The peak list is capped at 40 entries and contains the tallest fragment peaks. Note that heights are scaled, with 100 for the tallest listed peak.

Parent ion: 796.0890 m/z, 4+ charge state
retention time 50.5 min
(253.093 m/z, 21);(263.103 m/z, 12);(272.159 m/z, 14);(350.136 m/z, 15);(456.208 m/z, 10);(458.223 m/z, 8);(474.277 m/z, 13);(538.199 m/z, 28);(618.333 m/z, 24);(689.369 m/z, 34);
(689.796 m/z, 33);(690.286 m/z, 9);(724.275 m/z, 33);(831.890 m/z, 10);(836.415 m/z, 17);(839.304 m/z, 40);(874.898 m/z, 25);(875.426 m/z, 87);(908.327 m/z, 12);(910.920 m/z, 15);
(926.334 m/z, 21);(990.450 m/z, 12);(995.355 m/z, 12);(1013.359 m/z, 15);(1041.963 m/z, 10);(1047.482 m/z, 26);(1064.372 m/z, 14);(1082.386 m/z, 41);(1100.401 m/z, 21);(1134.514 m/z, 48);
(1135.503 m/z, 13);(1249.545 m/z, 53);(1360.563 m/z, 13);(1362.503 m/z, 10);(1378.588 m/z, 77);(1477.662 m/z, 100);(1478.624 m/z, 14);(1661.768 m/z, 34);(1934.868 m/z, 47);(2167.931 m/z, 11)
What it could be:
#1 DHNGNWDSSSFDASALVEDSGDGEAGSGGGRK, 0.98
Mods: none
Formula: C128H189N41O55
Calculated monoisotopic mass: 3180.3253 Da
Precursor error: +0.5 ppm
Matched intensity: 88%
Source protein: RanBD1 domain-containing protein (SMACR_01674, A0A8S9A463)
Position in protein: 400-431
Precursor neutral mass: 3180.327 Da
What each peak is:
(253.093 m/z, 21) b2;(263.103 m/z, 12) internal-FD;(272.159 m/z, 14) y6-H2O 2+;(350.136 m/z, 15) internal-SFD;(456.208 m/z, 10) ?;(458.223 m/z, 8) ?;(474.277 m/z, 13) y5;(538.199 m/z, 28) b5;(618.333 m/z, 24) y7;(689.369 m/z, 34) y8;
(689.796 m/z, 33) y15 2+;(690.286 m/z, 9) ?;(724.275 m/z, 33) b6;(831.890 m/z, 10) ?;(836.415 m/z, 17) ?;(839.304 m/z, 40) b7;(874.898 m/z, 25) y19 2+;(875.426 m/z, 87) y10;(908.327 m/z, 12) b8-H2O;(910.920 m/z, 15) ?;
(926.334 m/z, 21) b8;(990.450 m/z, 12) y11;(995.355 m/z, 12) b9-H2O;(1013.359 m/z, 15) b9;(1041.963 m/z, 10) ?;(1047.482 m/z, 26) y12;(1064.372 m/z, 14) ?;(1082.386 m/z, 41) b10-H2O;(1100.401 m/z, 21) b10;(1134.514 m/z, 48) y13;
(1135.503 m/z, 13) ?;(1249.545 m/z, 53) y14;(1360.563 m/z, 13) y15-H2O;(1362.503 m/z, 10) b12;(1378.588 m/z, 77) y15;(1477.662 m/z, 100) y16;(1478.624 m/z, 14) ?;(1661.768 m/z, 34) y18;(1934.868 m/z, 47) y21;(2167.931 m/z, 11) ?

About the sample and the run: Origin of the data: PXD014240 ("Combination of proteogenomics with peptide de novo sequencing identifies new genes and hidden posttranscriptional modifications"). The sample comes from Sordaria macrospora. Conditions of this sample: strain: R19027 (wild type); genotype: wild type; genome: PRJNA391581; material: mycelium; time: 7 days; medium: BMM liquid medium; method: trypsin digestion, pH 8. Peptides were produced with trypsin as the protease.